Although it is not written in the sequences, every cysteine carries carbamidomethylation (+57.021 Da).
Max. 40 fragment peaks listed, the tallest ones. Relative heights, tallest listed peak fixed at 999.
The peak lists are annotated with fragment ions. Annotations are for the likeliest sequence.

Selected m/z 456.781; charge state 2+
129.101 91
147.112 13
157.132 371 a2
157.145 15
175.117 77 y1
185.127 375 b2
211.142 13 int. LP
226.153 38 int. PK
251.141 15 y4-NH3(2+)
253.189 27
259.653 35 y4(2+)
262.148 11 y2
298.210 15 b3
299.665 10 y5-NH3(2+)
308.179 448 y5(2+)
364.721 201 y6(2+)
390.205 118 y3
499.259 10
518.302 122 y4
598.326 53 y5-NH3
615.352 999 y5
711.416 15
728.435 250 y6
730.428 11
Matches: {"AILPKQSR": "99%"}
Calculated monoisotopic mass: 911.5553 Da
Explained intensity: 95%
Taxon: Homo sapiens
Residues whose order the peaks leave open: A1-I2

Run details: The sample was prepared from Homo sapiens. Cleaved with trypsin. Fragmentation | HCD.